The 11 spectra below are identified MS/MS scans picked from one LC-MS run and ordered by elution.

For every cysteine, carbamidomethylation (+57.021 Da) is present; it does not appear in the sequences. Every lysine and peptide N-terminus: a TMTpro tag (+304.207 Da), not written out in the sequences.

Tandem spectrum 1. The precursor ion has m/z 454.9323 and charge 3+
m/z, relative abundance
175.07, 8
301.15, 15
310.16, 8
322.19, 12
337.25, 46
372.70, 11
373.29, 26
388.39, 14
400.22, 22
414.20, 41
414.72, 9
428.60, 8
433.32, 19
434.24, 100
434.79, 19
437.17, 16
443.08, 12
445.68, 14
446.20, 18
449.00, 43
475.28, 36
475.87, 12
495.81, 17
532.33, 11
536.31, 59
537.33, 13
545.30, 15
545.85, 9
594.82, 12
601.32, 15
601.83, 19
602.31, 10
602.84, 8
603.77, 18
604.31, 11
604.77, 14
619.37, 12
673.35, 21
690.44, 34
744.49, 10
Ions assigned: 175.07 y1; 337.25 y5++; 372.70 y6++; 373.29 y3; 414.20 b5++; 433.32 b1; 449.00 precursor-H2O+++; 495.81 b6++; 532.33 b2; 536.31 y4; 537.33 y4 M+1; 545.30 b7++; 594.82 b8++; 619.37 b3; 673.35 y5; 690.44 b4; 744.49 y6
Likeliest peptide: QVSAHYVVR (high)
Protein match: N-acetylmuramoyl-L-alanine amidase (KY5_0558, A0A291Q260)
Location: 90-98

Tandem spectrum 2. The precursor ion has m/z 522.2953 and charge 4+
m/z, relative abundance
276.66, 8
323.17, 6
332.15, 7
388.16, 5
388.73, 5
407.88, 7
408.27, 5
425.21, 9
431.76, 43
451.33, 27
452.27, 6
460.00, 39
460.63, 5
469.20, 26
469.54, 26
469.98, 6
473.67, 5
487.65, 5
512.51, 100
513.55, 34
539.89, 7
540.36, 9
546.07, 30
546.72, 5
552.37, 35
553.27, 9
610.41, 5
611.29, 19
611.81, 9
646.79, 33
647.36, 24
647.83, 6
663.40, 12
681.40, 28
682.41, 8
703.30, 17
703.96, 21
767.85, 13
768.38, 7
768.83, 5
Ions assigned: 276.66 y2++; 431.76 b8+++; 451.33 y1; 452.27 y1 M+1; 469.54 b9+++; 512.51 b10+++; 546.07 b11+++; 552.37 y2; 611.29 b7++; 646.79 b8++; 663.40 y3-H2O; 681.40 y3; 682.41 y3 M+1; 703.30 b9++; 767.85 b10++ or y10++
Likeliest peptide: TFYDRPHAIETK (high)
Protein match: YbjN domain-containing protein (KY5_4245, A0A291QCS2)
Location: 79-90

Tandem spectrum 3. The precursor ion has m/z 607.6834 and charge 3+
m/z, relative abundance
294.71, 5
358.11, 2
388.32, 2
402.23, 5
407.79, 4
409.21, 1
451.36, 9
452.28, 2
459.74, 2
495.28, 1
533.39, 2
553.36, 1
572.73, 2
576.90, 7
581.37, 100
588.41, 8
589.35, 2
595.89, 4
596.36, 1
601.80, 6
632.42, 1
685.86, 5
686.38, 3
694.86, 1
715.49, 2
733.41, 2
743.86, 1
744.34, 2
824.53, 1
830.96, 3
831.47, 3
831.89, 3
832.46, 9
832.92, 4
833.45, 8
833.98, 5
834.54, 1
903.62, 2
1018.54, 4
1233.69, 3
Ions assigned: 294.71 y2++; 402.23 y4++; 407.79 b5-H2O++; 451.36 y1; 452.28 y1 M+1; 459.74 y5++; 588.41 y2; 589.35 y2 M+1; 601.80 precursor-H2O+++; 685.86 b10++; 733.41 b4; 832.46 b5; 903.62 b6; 1018.54 b7; 1233.69 b9
Likeliest peptide: VEVTVADSQHK (high)

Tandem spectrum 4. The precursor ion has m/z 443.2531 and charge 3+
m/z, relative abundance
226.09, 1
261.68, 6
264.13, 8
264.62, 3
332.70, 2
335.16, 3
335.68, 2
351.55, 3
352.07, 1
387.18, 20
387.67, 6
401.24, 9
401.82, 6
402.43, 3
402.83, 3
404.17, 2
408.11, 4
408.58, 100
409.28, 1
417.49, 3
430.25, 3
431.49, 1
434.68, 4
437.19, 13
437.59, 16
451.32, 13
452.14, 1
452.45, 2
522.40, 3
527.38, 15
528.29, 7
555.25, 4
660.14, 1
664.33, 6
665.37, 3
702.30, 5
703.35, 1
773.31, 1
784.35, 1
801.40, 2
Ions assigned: 264.13 y5++; 401.24 b4++; 430.25 y4; 437.59 precursor-H2O+++; 527.38 y5; 528.29 y5 M+1; 801.40 b4
Likeliest peptide: FPDHPALAR (high)
Protein match: Oxygenase (Secreted protein) (KY5_0486c, A0A291Q1Y9)
Location: 216-224

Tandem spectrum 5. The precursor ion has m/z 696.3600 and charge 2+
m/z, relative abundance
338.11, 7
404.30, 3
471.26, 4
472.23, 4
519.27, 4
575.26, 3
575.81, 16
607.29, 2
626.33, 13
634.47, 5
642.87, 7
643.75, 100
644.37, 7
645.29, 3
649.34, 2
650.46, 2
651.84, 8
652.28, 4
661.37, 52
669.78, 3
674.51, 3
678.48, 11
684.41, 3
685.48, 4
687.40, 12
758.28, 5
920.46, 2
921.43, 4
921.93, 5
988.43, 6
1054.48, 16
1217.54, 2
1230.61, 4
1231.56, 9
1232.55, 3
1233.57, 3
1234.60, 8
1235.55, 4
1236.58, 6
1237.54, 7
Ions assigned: 338.11 y2; 404.30 b1; 634.47 b3; 687.40 precursor-H2O++; 758.28 y6; 988.43 y8; 1054.48 b7; 1217.54 b8
Likeliest peptide: VTEGSFEYR (fairly high)
Protein match: Putative secreted peptidase (KY5_2507c, A0A291Q7P9)
Location: 739-747

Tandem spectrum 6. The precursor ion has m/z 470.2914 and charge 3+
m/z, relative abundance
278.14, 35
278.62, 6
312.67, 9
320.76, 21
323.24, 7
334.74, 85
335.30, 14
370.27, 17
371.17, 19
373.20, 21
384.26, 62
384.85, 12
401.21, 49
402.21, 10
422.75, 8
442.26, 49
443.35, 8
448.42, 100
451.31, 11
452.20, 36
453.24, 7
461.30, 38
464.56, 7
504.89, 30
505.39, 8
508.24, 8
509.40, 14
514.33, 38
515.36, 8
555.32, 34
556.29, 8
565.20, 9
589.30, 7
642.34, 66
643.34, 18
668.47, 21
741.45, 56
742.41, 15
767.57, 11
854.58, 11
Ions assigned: 278.14 b2++; 312.67 y5-H2O++; 334.74 b3++; 371.17 y6++; 384.26 b4++; 401.21 y3; 402.21 y3 M+1; 442.26 b1; 443.35 b1 M+1; 448.42 b5++; 464.56 precursor-H2O+++; 504.89 b6++; 514.33 y4; 515.36 y4 M+1; 555.32 b2; 556.29 b2 M+1; 642.34 y5; 643.34 y5 M+1; 668.47 b3; 741.45 y6; 742.41 y6 M+1; 767.57 b4; 854.58 y7
Likeliest peptide: HLLVQLPER (high)

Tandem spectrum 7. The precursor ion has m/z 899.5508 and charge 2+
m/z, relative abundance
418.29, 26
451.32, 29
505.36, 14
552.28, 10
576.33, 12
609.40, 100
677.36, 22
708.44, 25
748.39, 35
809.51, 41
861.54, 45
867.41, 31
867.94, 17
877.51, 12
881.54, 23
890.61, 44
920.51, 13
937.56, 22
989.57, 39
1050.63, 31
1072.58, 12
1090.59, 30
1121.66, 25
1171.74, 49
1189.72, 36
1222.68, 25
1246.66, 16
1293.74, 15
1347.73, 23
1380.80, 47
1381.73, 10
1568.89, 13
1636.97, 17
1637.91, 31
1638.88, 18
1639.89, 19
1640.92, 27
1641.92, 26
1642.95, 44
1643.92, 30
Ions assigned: 418.29 b1; 451.32 y1; 505.36 b2; 552.28 y2; 576.33 b3; 609.40 y3; 677.36 b4; 708.44 y4; 748.39 b5; 809.51 y5; 861.54 b6; 890.61 precursor-H2O++; 920.51 y6-NH3; 937.56 y6; 989.57 b7; 1050.63 y7; 1072.58 b8-H2O; 1090.59 b8; 1121.66 y8; 1171.74 b9-H2O; 1189.72 b9; 1222.68 y9; 1246.66 b10; 1293.74 y10; 1347.73 b11; 1380.80 y11; 1381.73 y11 M+1
Likeliest peptide: LSATALQTVGTK (high)
Protein match: O-methyltransferase (KY5_2405, A0A291Q7E9)
Location: 199-210

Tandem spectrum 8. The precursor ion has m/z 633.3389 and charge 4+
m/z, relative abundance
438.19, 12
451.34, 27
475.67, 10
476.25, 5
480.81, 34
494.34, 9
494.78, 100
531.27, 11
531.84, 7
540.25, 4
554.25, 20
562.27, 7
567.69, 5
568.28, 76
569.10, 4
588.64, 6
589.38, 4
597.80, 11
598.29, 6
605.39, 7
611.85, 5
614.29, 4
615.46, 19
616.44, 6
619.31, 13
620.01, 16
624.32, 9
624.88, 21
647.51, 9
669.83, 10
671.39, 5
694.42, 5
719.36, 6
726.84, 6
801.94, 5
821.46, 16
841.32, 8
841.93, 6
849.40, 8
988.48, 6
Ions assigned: 451.34 y1; 562.27 a3; 597.80 b8++; 614.29 y2; 619.31 y9++; 647.51 b9++; 671.39 y3; 801.94 b12++; 821.46 b13-H2O++ or a5; 849.40 b5
Likeliest peptide: VADCVTEDVPLVGAEGYK (fairly high)
Protein match: glycerol-3-phosphate dehydrogenase (KY5_4861, A0A291QDU9)
Location: 401-418

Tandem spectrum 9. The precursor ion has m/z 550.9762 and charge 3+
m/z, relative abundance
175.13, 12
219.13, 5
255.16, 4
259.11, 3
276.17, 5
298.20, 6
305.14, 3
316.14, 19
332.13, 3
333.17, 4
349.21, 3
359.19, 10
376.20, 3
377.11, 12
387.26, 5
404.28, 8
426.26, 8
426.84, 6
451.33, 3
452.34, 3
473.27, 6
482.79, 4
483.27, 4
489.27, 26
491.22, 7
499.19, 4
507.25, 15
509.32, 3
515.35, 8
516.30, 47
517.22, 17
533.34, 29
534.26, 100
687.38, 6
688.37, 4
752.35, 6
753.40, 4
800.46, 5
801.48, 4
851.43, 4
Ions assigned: 175.13 y1; 376.20 b1; 426.26 b6++; 473.27 b2-H2O; 482.79 b7++; 491.22 b2; 687.38 y6; 752.35 b5; 800.46 y7; 851.43 b6
Likeliest peptide: ADGGFVLDNGLLR (fairly high)
Protein match: Alpha-mannosidase (KY5_7387, A0A291QLT5)
Location: 656-668

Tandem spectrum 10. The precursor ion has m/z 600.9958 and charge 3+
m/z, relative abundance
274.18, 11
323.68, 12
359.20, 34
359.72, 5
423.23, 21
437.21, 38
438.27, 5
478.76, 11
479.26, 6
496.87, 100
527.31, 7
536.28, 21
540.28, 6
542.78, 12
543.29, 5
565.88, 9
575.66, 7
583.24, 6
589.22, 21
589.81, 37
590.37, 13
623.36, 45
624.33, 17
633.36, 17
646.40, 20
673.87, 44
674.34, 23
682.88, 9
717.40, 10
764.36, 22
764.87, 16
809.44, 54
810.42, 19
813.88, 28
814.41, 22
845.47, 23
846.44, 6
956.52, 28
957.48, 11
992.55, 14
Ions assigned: 274.18 y2; 323.68 b5++; 359.20 b6++; 423.23 b7++; 437.21 y3; 438.27 y3 M+1; 478.76 y7++; 496.87 b8++; 536.28 y4; 542.78 y8++; 589.22 b4; 589.81 b9++; 623.36 y5; 624.33 y5 M+1; 633.36 b10++; 646.40 b5; 673.87 b11-H2O++; 682.88 b11++; 717.40 b6; 764.36 b12++; 809.44 y6; 810.42 y6 M+1; 813.88 b13++; 845.47 b7; 846.44 b7 M+1; 956.52 y7; 957.48 y7 M+1; 992.55 b8
Likeliest peptide: AGGVGAQFWSVYVR (high)

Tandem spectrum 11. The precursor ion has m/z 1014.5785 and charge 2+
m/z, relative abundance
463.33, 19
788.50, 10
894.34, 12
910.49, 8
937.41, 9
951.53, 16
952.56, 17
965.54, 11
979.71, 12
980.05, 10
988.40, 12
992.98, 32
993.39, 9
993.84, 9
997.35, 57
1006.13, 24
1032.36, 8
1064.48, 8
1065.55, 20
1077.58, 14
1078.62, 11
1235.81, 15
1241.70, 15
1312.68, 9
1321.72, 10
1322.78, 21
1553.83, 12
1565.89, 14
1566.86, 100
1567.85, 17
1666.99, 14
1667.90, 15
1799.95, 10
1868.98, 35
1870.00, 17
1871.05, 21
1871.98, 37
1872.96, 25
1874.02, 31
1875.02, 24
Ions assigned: 463.33 b2; 788.50 y8; 951.53 y9; 1064.48 y10; 1077.58 b8; 1078.62 b8 M+1; 1321.72 y13; 1565.89 y15; 1666.99 y16; 1667.90 y16 M+1
Likeliest peptide: GTPFSGLLYAGLAITSR (fairly high)
Protein match: Phosphoribosylamine--glycine ligase (purD, A0A291QBS9)
Location: 300-316

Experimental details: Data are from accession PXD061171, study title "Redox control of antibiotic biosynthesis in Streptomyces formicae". The sample analysed here came from Streptomyces formicae. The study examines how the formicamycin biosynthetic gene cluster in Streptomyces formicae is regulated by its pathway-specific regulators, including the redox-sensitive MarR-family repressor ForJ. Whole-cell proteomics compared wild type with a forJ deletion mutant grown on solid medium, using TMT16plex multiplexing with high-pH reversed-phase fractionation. Sample details: material: whole-cell biomass; medium: SFM agar; time: 5 days growth. enzyme=trypsin. Which instrument and fragmentation? Orbitrap Eclipse and CID. Fragments were measured at unit resolution, so match them within 0.5 m/z.